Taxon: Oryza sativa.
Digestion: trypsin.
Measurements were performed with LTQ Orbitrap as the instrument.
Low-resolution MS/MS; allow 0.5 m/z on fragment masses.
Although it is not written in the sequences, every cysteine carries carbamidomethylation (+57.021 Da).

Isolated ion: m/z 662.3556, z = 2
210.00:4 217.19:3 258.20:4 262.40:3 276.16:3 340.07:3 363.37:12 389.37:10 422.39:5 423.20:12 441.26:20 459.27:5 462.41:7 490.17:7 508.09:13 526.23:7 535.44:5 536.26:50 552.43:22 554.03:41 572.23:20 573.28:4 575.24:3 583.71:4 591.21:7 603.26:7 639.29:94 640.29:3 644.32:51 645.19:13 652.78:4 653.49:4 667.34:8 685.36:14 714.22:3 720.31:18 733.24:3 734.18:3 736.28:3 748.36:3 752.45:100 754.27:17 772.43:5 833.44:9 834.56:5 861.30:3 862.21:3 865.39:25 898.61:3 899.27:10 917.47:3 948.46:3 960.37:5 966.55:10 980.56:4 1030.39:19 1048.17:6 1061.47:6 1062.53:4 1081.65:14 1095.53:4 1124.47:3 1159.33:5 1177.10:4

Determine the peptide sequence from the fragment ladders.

A precursor at m/z 662.3556 with charge 2+ means a neutral mass of 1322.697 Da.

In the y series, reading runs from the C-terminus and begins at water plus a proton (19.018):
y2 276.16: +257.14 = perhaps A + W, or C(+57.02) + P, or E + K/Q, or R + T (order unknown)
y3 389.37: +113.21 = L/I
y4 552.43: +163.06 = Y
y5 639.29: +86.86 = S
y6 752.45: +113.16 = L/I
y7 865.39: +112.94 = L/I
y8 966.55: +101.16 = T
y9 1081.65: +115.10 = D
Last y ion to whole peptide (MH+): 242.05 = perhaps E + L/I, or K/Q + N (order unknown)

Reading from the N-terminal end, the b series starts at a proton (1.007):
b? 459.27: +458.26 = a stretch of undetermined residues
b? 572.23: +112.96 = L/I
b? 685.36: +113.13 = L/I
b? 772.43: +87.07 = S

What the steps support is <242.05>DTLLSYL<257.14>; they leave the rest open. Mass does not tell L from I, so L stands for either.

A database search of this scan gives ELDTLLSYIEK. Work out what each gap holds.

242.05 Da is EL, whose residues add up to 242.127.
257.14 Da is EK, whose residues add up to 257.138.
The whole peptide comes to 1322.697 Da, against 1322.697 measured.

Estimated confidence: near certain
Assigned peaks:
y6	752.45
y5	639.29
y7	865.39
y4	552.43
b5	572.23
b4-H2O	441.26
b9-H2O	1030.39
b7-H2O	754.27
y9	1081.65
b6	685.36
y8	966.55
y3	389.37
b6-H2O	667.34
b4	459.27
b7	772.43
prec-H2O²⁺	653.49
y2-H2O	258.20
b5 isotope	573.28
y2	276.16
b8-H2O	917.47
b3-H2O	340.07
y5 isotope	640.29
y8-H2O	948.46